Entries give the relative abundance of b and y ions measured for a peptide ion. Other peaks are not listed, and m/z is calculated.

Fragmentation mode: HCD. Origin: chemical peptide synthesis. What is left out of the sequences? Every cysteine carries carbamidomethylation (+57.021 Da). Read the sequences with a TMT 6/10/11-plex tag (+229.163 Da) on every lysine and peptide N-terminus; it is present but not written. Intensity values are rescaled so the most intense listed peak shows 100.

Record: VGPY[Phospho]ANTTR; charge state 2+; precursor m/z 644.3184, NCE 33
1012.470,4.0 [b7]
959.398,92.0 [y8]
911.423,18.0 [b6]
902.377,29.0 [y7]
797.380,10.0 [b5]
726.343,7.0 [b4]
562.294,4.0 [y5]
491.257,3.0 [y4]
480.203,4.0 [y8^2]
386.260,41.0 [b2]
377.214,7.0 [y3]
329.239,100.0 [b1]
276.167,13.0 [y2]
175.119,55.0 [y1]

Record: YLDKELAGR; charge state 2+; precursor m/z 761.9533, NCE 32
1348.788,31.0 [b8]
1291.766,8.0 [b7]
1220.729,6.0 [b6]
1130.673,18.0 [y8]
1107.645,24.0 [b5]
1017.589,14.0 [y7]
978.602,6.0 [b4]
902.562,78.0 [y6]
674.897,14.0 [b8^2]
646.387,18.0 [b7^2]
621.345,86.0 [b3]
610.868,13.0 [b6^2]
565.840,12.0 [y8^2]
554.326,11.0 [b5^2]
545.304,7.0 [y5]
506.318,12.0 [b2]
451.785,100.0 [y6^2]
416.262,34.0 [y4]
393.234,28.0 [b1]
303.178,9.0 [y3]
232.140,10.0 [y2]
175.119,48.0 [y1]

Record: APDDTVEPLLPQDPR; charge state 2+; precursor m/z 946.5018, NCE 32
1620.832,16.0 [b13]
1591.796,6.0 [y14]
1379.717,3.0 [y12]
1280.694,13.0 [b10]
1264.690,5.0 [y11]
1167.609,6.0 [b9]
1064.573,2.0 [y9]
1054.525,1.0 [b8]
957.473,16.0 [b7]
935.531,8.0 [y8]
828.430,5.0 [b6]
729.362,3.0 [b5]
725.394,1.0 [y6]
628.314,14.0 [b4]
612.310,5.0 [y5]
513.287,8.0 [b3]
301.207,16.0 [b1]
272.172,100.0 [y2]
175.119,5.0 [y1]

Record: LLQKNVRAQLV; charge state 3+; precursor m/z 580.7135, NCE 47
799.478,14.0 [y7]
699.443,21.0 [y10^2]
691.456,8.0 [b8^2]
685.436,22.0 [y6]
642.901,6.0 [y9^2]
584.397,31.0 [b3]
577.887,37.0 [b6^2]
528.352,84.0 [b5^2]
471.331,44.0 [b4^2]
456.338,43.0 [b2]
343.254,100.0 [b1]
231.170,32.0 [y2]
118.086,15.0 [y1]

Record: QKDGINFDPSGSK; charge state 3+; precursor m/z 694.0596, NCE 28
1376.757,2.0 [b8]
1250.658,2.0 [y10]
1080.552,1.0 [y8]
966.509,1.0 [y7]
861.975,1.0 [y12^2]
819.441,3.0 [y6]
780.925,1.0 [b10^2]
737.409,1.0 [b9^2]
704.414,49.0 [y5]
688.882,100.0 [b8^2]
631.369,8.0 [b7^2]
607.361,4.0 [y4]
557.835,10.0 [b6^2]
520.329,4.0 [y3]
500.813,5.0 [b5^2]
463.308,1.0 [y2]
444.271,2.0 [b4^2]
415.760,23.0 [b3^2]
410.224,1.0 [y6^2]
376.276,2.0 [y1]
358.247,1.0 [b2^2]
352.711,8.0 [y5^2]

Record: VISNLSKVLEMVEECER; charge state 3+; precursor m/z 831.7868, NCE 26
1293.581,22.0 [y10]
1194.513,43.0 [y9]
1160.121,47.0 [b16^2]
1095.599,11.0 [b15^2]
1083.061,100.0 [y16^2]
1081.429,33.0 [y8]
1026.519,55.0 [y15^2]
1015.584,41.0 [b14^2]
983.003,12.0 [y14^2]
952.386,39.0 [y7]
951.063,70.0 [b13^2]
925.981,12.0 [y13^2]
886.541,42.0 [b12^2]
869.439,22.0 [y12^2]
843.514,6.0 [b6]
837.007,48.0 [b11^2]
825.923,8.0 [y11^2]
771.487,96.0 [b10^2]
756.482,14.0 [b5]
722.277,19.0 [y5]
706.966,57.0 [b9^2]
650.424,87.0 [b8^2]
643.398,16.0 [b4]
600.889,52.0 [b7^2]
593.235,41.0 [y4]
529.355,10.0 [b3]
464.192,29.0 [y3]
442.323,28.0 [b2]
329.239,58.0 [b1]
304.162,4.0 [y2]
175.119,41.0 [y1]

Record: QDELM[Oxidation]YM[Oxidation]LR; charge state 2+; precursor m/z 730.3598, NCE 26
1285.601,13.0 [b8]
1172.516,16.0 [b7]
1102.491,19.0 [y8]
1025.481,20.0 [b6]
987.464,29.0 [y7]
862.418,47.0 [b5]
858.421,8.0 [y6]
745.337,7.0 [y5]
715.382,39.0 [b4]
602.298,49.0 [b3]
598.302,7.0 [y4]
473.256,100.0 [b2]
358.229,50.0 [b1]
288.203,13.0 [y2]
175.119,55.0 [y1]

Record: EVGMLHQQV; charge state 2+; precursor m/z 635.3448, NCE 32
1024.545,5.0 [b7]
896.486,29.0 [b6]
759.427,79.0 [b5]
646.343,44.0 [b4]
624.346,2.0 [y5]
576.805,53.0 [b8^2]
515.303,9.0 [b3]
512.776,100.0 [b7^2]
511.262,15.0 [y4]
448.747,53.0 [b6^2]
374.203,10.0 [y3]
359.213,8.0 [b1]
246.145,7.0 [y2]
118.086,2.0 [y1]

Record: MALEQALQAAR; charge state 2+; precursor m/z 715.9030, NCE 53
1070.595,1.0 [y10]
986.554,1.0 [b7]
886.474,2.0 [y8]
873.470,8.0 [b6]
802.433,24.0 [b5]
757.432,3.0 [y7]
674.374,52.0 [b4]
629.373,3.0 [y6]
558.336,4.0 [y5]
545.332,62.0 [b3]
432.248,100.0 [b2]
361.211,88.0 [b1]
317.193,10.0 [y3]
246.156,12.0 [y2]
175.119,84.0 [y1]

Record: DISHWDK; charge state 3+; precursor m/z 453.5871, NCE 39
814.441,1.0 [y4]
682.372,18.0 [b4]
677.382,42.0 [y3]
545.313,100.0 [b3]
507.782,1.0 [y6^2]
492.243,5.0 [b6^2]
491.303,88.0 [y2]
458.281,41.0 [b2]
451.240,2.0 [y5^2]
434.729,4.0 [b5^2]
407.724,9.0 [y4^2]
376.276,84.0 [y1]
345.197,47.0 [b1]
341.690,12.0 [b4^2]
339.195,1.0 [y3^2]

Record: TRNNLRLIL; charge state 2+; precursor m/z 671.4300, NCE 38
855.541,12.0 [y7]
828.489,6.0 [b5]
741.498,10.0 [y6]
715.405,5.0 [b4]
627.455,9.0 [y5]
605.883,46.0 [b8^2]
601.362,6.0 [b3]
549.341,41.0 [b7^2]
514.371,4.0 [y4]
506.325,8.0 [y8^2]
492.799,100.0 [b6^2]
487.319,13.0 [b2]
358.206,5.0 [b4^2]
331.218,8.0 [b1]
245.186,14.0 [y2]
132.102,4.0 [y1]